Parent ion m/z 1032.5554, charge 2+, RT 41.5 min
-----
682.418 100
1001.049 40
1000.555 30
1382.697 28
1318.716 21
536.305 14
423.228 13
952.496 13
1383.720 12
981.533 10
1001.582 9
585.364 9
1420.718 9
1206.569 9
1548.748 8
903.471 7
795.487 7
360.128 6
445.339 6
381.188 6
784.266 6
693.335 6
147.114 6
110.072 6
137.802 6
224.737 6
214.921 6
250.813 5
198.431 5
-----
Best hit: KDHM(ox)YLQLSHLPPEVLK (90%)
Elemental formula: C94H150N24O26S
Calculated monoisotopic mass: 2063.0874 Da
Mass error: +4.3 ppm
Explained intensity: 61%
Bond coverage: 4 of 16
Protein: Succinate dehydrogenase [ubiquinone] flavoprotein subunit, mitochondrial (SDH1, Q00711)
Residues: 352-368
Taxon: Saccharomyces cerevisiae
Measured neutral mass: 2063.096 Da
Order not shown by the fragments: K1-H3, M4-L11, P13-L16
Fragment assignments: 147.114 -> y1, 585.364 -> y5, 682.418 -> y6, 381.188 -> b3, 1382.697 -> b11, 1001.582 -> y9-H2O, 1000.555 -> prec-CH4SO^2, 423.228 -> internal PPEV, 110.072 -> Imm-H, 1001.049 -> prec-CH4SO^2 M+1

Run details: Material from Saccharomyces cerevisiae was analysed. Sample conditions: material: mitochondria; genotype: fmp40 deletion; method: Orbitrap Exploris 480, DDA positive mode. The sample was digested using trypsin. Fragmentation technique: HCD.